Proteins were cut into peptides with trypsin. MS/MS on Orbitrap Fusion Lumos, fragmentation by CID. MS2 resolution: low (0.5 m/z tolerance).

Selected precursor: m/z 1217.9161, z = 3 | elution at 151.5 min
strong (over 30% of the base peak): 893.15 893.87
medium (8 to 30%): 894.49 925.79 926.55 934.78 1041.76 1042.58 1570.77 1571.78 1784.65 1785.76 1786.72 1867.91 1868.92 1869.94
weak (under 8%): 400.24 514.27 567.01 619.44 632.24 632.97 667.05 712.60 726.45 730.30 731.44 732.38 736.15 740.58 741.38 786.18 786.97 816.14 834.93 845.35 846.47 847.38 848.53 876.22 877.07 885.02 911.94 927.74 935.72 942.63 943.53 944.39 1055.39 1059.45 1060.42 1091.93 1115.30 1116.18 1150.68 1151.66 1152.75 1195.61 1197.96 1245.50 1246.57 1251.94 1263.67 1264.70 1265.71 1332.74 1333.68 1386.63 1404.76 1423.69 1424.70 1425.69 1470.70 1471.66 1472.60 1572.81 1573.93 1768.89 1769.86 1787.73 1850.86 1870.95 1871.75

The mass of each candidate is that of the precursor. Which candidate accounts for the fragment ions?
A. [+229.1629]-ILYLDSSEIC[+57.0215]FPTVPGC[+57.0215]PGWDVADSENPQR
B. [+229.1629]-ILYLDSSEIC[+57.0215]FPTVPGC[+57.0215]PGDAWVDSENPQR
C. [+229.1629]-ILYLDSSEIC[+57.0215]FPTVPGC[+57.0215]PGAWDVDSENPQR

Option C: [+229.1629]-ILYLDSSEIC[+57.0215]FPTVPGC[+57.0215]PGAWDVDSENPQR.

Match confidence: near certain, 99%
Fragment ions: y6 at 730.30 | y7 at 845.35 | y9 at 1059.45 | y10 at 1245.50 | y13 at 1470.70 | y16 at 1784.65 | y16^2+ at 893.15 | y17^2+ at 942.63 | y19^2+ at 1041.76 | y20^2+ at 1115.30 | b8 at 1150.68 | b9 at 1263.67 | b10 at 1423.69 | b11 at 1570.77 | b14 at 1867.91 | b14^2+ at 934.78 | y6 isotope at 731.44 | y7 isotope at 846.47 | b8 isotope at 1151.66 | y10 isotope at 1246.57 | b9 isotope at 1264.70 | y13 isotope at 1471.66 | b11 isotope at 1571.78